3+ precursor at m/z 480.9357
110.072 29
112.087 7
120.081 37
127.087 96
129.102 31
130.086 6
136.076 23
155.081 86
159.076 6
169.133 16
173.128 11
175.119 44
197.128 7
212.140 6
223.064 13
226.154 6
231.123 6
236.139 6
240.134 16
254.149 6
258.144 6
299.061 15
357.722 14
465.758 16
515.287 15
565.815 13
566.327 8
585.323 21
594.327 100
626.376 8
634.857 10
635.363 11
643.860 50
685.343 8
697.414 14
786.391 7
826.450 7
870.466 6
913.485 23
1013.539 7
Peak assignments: 112.087 immonium R-NH3, 127.087 a2, 155.081 b2, 159.076 int GT, 169.133 int PV-CO, 175.119 y1, 197.128 int PV, 226.154 a3, 236.139 b3-H2O, 240.134 int VGT-H2O, 254.149 b3, 258.144 int VGT, 357.722 y6(2+), 465.758 y8(2+), 515.287 y9(2+), 565.815 y10(2+), 585.323 y11-H2O(2+), 594.327 y11(2+), 626.376 y5-NH3, 634.857 y12-H2O(2+), 635.363 y12-H2O(2+) M+1, 643.860 y12(2+), 697.414 y6-NH3, 826.450 y7-NH3, 913.485 y8-NH3
Best candidate: GPVGTVSEAQLARR
Est. probability: 0.99
PTMs: none; Elemental formula: C60H105N21O20; Protein: Myoferlin (MYOF, Q9NZM1); Location: 168-181; Precursor neutral mass: 1439.785 Da

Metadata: The sample analysed here came from Homo sapiens. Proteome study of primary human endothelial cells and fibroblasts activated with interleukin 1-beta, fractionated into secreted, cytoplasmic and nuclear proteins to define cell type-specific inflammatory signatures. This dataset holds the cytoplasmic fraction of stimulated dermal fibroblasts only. Recorded for this sample: material: primary fibroblasts; treatment: interleukin 1-beta; extract: cytoplasmic fraction; method: Q Exactive, data-dependent, label-free. Digestion enzyme: trypsin. Fragmentation method: HCD.